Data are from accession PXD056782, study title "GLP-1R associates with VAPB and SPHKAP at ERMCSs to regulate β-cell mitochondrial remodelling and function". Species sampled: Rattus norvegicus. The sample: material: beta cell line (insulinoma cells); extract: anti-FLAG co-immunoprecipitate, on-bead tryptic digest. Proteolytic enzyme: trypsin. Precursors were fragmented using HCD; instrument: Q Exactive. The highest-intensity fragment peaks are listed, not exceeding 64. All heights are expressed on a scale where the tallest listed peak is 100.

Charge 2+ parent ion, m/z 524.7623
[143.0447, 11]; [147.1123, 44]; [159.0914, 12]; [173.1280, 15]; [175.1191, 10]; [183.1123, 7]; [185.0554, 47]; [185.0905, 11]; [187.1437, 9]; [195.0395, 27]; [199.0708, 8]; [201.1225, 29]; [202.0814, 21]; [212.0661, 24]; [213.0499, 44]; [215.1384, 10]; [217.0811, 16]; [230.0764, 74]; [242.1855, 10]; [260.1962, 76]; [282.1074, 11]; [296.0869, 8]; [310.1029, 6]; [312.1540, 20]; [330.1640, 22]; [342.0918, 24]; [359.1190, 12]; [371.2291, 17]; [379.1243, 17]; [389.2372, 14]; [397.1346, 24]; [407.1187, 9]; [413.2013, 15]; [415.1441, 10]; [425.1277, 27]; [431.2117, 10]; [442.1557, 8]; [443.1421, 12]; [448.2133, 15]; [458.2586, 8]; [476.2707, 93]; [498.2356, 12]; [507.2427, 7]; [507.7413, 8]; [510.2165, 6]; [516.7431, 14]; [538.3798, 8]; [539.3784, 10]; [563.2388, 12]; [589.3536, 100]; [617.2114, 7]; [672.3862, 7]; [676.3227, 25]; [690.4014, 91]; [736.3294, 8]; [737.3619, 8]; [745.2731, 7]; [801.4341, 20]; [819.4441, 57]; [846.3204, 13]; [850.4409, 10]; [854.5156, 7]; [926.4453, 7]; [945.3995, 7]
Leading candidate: DNETLSELK (confidence 0.99)
Mods: none
Precursor mass error: +1.6 ppm
Backbone bonds with an ion: 7 of 8
From protein: Tropomodulin 3 (Tmod3, F7F0R0)
Protein positions: 281-289
Precursor neutral mass: 1047.510 Da
Order taken from the database: D1-N2
What each peak is:
147.11 → y(1)
260.20 → y(2)
389.24 → y(3)
476.27 → y(4)
589.35 → y(5)
690.40 → y(6)
819.44 → y(7)
230.08 → b(2)
359.12 → b(3)
242.19 → y(2)-H2O
371.23 → y(3)-H2O
458.26 → y(4)-H2O
672.39 → y(6)-H2O
801.43 → y(7)-H2O
212.07 → b(2)-H2O
213.05 → b(2)-NH3
342.09 → b(3)-NH3
442.16 → b(4)-H2O
443.14 → b(4)-NH3
202.08 → a(2)
173.13 → int. LS-CO
183.11 → int. LS-H2O
187.14 → int. TL-CO
199.07 → int. SE-H2O
201.12 → int. LS
215.14 → int. TL
217.08 → int. SE
312.15 → int. LSE-H2O
330.16 → int. LSE
431.21 → int. ETLS